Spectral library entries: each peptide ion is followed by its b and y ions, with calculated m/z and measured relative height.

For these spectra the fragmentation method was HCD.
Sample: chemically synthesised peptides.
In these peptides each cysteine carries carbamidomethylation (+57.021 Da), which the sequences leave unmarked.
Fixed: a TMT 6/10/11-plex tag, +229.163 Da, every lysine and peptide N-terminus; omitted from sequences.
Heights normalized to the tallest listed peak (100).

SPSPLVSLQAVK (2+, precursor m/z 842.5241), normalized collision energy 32
317.202;100.0% b1+,
376.276;69.0% y1+,
414.255;2.0% b2+,
475.344;28.0% y2+,
501.287;37.0% b3+,
546.381;33.0% y3+,
592.384;13.0% y9++,
598.340;1.0% b4+,
635.900;1.0% y10++,
674.440;28.0% y4+,
684.427;22.0% y11++,
711.424;26.0% b5+,
787.524;17.0% y5+,
810.492;38.0% b6+,
874.556;56.0% y6+,
897.524;16.0% b7+,
973.624;19.0% y7+,
1010.608;11.0% b8+,
1086.708;3.0% y8+,
1138.667;16.0% b9+,
1183.761;25.0% y9+,
1209.704;16.0% b10+,
1270.793;5.0% y10+,
1308.772;16.0% b11+,
1367.846;46.0% y11+

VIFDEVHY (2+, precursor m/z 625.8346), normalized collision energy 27
319.140;78.0% y2+,
329.239;6.0% b1+,
418.208;15.0% y3+,
442.323;3.0% b2+,
535.298;98.0% b7++,
547.251;8.0% y4+,
589.391;3.0% b3+,
662.278;2.0% y5+,
704.418;20.0% b4+,
809.346;2.0% y6+,
833.461;48.0% b5+,
922.430;3.0% y7+,
932.529;100.0% b6+

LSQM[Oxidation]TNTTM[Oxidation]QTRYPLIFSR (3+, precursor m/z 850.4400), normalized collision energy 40
175.119;98.8% y1+,
262.151;19.8% y2+,
343.254;76.6% b1+,
366.724;4.9% y6++,
409.219;33.3% y3+,
430.286;53.1% b2+,
522.303;22.2% y4+,
526.306;24.7% y8++,
558.345;62.9% b3+,
576.830;7.4% y9++,
635.388;8.6% y5+,
640.859;16.1% y10++,
705.380;8.6% b4+,
732.440;100.0% y6+,
764.901;8.6% y12++,
806.428;8.6% b5+,
872.446;13.6% y14++,
895.504;74.1% y7+,
920.471;9.9% b6+,
1021.519;3.7% b7+,
1122.566;4.9% b8+

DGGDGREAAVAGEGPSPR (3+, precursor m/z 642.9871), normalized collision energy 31
513.278;2.0% y5+,
574.267;6.0% b4+,
643.320;100.0% b12++,
677.347;12.0% y14++,
707.842;3.0% b13++,
770.379;1.0% y8+,
791.882;1.0% y17++,
828.395;1.0% b16++

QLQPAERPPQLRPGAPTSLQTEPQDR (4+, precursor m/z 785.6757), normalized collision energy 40
175.119;94.0% y1+,
258.132;4.0% y4++,
290.146;6.0% y2+,
358.229;64.0% b1+,
418.204;3.0% y3+,
437.207;13.0% y7++,
471.313;51.0% b2+,
515.257;100.0% y4+,
526.806;27.0% b7++,
548.656;4.0% b12+++,
575.333;10.0% b8++,
599.371;83.0% b3+,
600.014;2.0% b14+++,
623.693;3.0% b15+++,
623.859;2.0% b9++,
644.300;11.0% y5+,
687.888;9.0% b10++,
696.424;2.0% b4+,
696.699;2.0% y19+++,
718.738;7.0% b18+++,
744.430;7.0% b11++,
745.348;25.0% y6+,
748.733;3.0% y20+++,
756.432;6.0% b19+++,
767.461;10.0% b5+,
799.118;4.0% b20+++,
832.801;3.0% b21+++,
847.777;5.0% y23+++,
873.406;16.0% y7+,
875.815;10.0% b22+++,
896.504;17.0% b6+,
947.492;3.0% y17++,
986.490;10.0% y8+,
989.195;7.0% b25+++,
1044.545;33.0% y19++,
1052.605;4.0% b7+,
1073.522;12.0% y9+,
1174.570;7.0% y10+,
1271.623;17.0% y11+,
1496.734;22.0% y14+

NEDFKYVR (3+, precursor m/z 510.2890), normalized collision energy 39
175.119;80.0% y1+,
274.187;5.0% y2+,
344.213;10.0% b1+,
397.758;3.0% y4++,
437.251;6.0% y3+,
471.292;100.0% y5++,
473.256;14.0% b2+,
528.806;12.0% y6++,
546.808;87.0% b5++,
588.283;67.0% b3+,
593.327;7.0% y7++,
628.340;42.0% b6++,
677.874;33.0% b7++,
735.351;5.0% b4+

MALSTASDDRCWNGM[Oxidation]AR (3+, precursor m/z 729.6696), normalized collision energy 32
175.119;18.0% y1+,
246.156;6.0% y2+,
361.211;15.0% b1+,
432.248;11.0% b2+,
533.737;36.0% y8++,
545.332;9.0% b3+,
564.256;6.0% y5+,
591.251;100.0% y9++,
632.364;8.0% b4+,
639.321;9.0% b10++,
733.412;9.0% b5+,
804.449;12.0% b6+,
812.376;9.0% b12++,
821.839;4.0% y14++,
869.398;11.0% b13++,
878.380;4.0% y15++,
891.481;5.0% b7+,
897.909;7.0% b14++,
971.426;9.0% b15++,
1006.508;50.0% b8+,
1006.945;7.0% b16++,
1121.535;15.0% b9+

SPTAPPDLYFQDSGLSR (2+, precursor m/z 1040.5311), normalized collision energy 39
175.119;18.0% y1+,
262.151;4.0% y2+,
317.202;94.0% b1+,
375.235;1.0% y3+,
414.255;2.0% b2+,
432.257;8.0% y4+,
515.303;49.0% b3+,
519.289;100.0% y5+,
586.340;54.0% b4+,
634.315;8.0% y6+,
683.393;2.0% b5+,
699.338;1.0% y12++,
747.865;11.0% y13++,
762.374;5.0% y7+,
895.472;11.0% b7+,
909.442;7.0% y8+,
1008.556;4.0% b8+,
1072.506;6.0% y9+,
1171.620;3.0% b9+,
1185.590;27.0% y10+,
1300.617;4.0% y11+,
1397.670;8.0% y12+,
1494.722;17.0% y13+,
1565.759;2.0% y14+,
1666.807;1.0% y15+,
1763.860;4.0% y16+

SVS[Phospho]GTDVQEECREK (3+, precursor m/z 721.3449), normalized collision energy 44
317.202;100.0% b1+,
376.276;89.0% y1+,
411.229;34.0% y4++,
416.271;32.0% b2+,
475.750;13.0% y5++,
505.318;59.0% y2+,
604.301;6.0% y7++,
653.835;33.0% y8++,
821.450;10.0% y4+,
950.493;5.0% y5+,
1079.535;7.0% y6+,
1207.594;7.0% y7+

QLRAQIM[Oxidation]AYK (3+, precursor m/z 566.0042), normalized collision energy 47
314.211;25.0% b3++,
349.729;9.0% b4++,
358.229;64.0% b1+,
376.276;82.0% y1+,
413.758;26.0% b5++,
470.301;20.0% b6++,
471.313;35.0% b2+,
539.339;42.0% y2+,
610.376;100.0% y3+,
627.414;4.0% b3+,
698.451;17.0% b4+,
826.510;7.0% b5+,
1320.730;9.0% b9+